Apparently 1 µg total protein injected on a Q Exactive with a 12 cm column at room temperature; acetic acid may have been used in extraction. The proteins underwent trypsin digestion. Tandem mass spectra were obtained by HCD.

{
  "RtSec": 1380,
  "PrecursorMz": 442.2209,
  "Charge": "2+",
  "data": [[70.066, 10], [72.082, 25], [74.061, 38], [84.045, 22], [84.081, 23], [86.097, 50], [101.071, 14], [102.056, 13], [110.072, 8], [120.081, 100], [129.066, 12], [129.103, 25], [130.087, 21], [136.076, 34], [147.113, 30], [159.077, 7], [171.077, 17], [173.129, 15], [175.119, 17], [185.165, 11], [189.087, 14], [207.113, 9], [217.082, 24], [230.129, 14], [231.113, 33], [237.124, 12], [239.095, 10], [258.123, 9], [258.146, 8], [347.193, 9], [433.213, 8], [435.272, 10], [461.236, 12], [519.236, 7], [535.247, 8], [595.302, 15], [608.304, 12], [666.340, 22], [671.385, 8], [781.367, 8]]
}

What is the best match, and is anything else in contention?
QFFNAEK
Confidence: very strong

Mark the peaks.
* 120.081 = immonium F
* 147.113 = y1
* 129.103 = y1-H2O
* 84.081 = immonium K-NH3
* 84.045 = immonium E-H2O
* 130.087 = y1-NH3
* 101.071 = a1
* 102.056 = immonium E
* 461.236 = y4
* 608.304 = y5
* 347.193 = y3
* 258.123 = b2-H2O
* 258.146 = y2-H2O
* 433.213 = prec-H2O^2
* 519.236 = b4-H2O

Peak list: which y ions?
y1, y3, y4 and y5.

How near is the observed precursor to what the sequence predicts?
Referenced to the computed m/z of 442.2191, the error is +4.2 ppm.

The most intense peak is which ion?
The signal at m/z 120.081 is annotated immonium F: the immonium ion of phenylalanine.

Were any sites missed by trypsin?
Zero missed sites.